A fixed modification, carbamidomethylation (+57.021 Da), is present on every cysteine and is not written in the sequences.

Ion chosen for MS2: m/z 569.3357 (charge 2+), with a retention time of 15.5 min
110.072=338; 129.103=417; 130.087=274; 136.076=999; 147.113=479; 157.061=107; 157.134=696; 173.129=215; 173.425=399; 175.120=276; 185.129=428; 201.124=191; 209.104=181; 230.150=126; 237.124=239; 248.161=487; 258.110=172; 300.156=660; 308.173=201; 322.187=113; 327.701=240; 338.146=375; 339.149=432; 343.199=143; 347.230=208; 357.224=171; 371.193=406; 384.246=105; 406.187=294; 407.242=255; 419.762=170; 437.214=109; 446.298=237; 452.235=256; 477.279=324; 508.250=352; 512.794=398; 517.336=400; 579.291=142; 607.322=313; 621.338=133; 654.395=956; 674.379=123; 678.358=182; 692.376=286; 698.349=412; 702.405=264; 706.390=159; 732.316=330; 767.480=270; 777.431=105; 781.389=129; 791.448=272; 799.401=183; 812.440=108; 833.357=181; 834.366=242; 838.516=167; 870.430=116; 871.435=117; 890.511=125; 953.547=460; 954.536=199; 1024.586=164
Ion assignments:
m/z 147.113: y1+ +K
m/z 248.161: y2+ +T
m/z 347.230: y3+ +V
m/z 446.298: y4+ +V
m/z 517.336: y5+ +A
m/z 654.395: y6+ +H
m/z 327.701: y6++
m/z 767.480: y7+ +I
m/z 384.246: y7++
m/z 838.516: y8+ +A
m/z 419.762: y8++
m/z 953.547: y9+ +D
m/z 477.279: y9++
m/z 1024.586: y10+ +A
m/z 512.794: y10++
m/z 185.129: b2+ +LA
m/z 300.156: b3+ +D
m/z 371.193: b4+ +A
m/z 621.338: b6+ +IH
m/z 692.376: b7+ +A
m/z 791.448: b8+ +V
m/z 890.511: b9+ +V
m/z 129.103: y1-H2O+
m/z 130.087: y1-NH3+
m/z 230.150: y2-H2O+
m/z 157.134: a2+
m/z 343.199: a4+
m/z 173.129: VT-CO internal
m/z 201.124: VT internal
m/z 209.104: HA internal
m/z 258.110: ADA internal
m/z 308.173: HAV internal
m/z 322.187: AIH internal
m/z 407.242: HAVV internal
m/z 437.214: DAIH internal
m/z 110.072: immonium H
Possible sequences:
1. LADAIHAVVTK (99%)
Mods: none
Molecular formula: C51H88N14O15
Calculated monoisotopic mass: 1136.6554 Da
Mass error: +1.3 ppm
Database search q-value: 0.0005
Neutral mass: 1136.657 Da
Termini: one end was not made by the enzyme
Order not shown by the fragments: none

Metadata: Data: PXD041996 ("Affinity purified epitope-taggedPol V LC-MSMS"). Sample origin: Arabidopsis thaliana. Conditions of this sample: strain: T87 cell line; material: cultured cells; genotype: stably expressing 3xFLAG-10xHis-NRPE1 and GFP; extract: anti-FLAG affinity purified Pol V complex; medium: JPL3 medium. The protease here was trypsin. How were the spectra acquired? On Q Exactive, using HCD.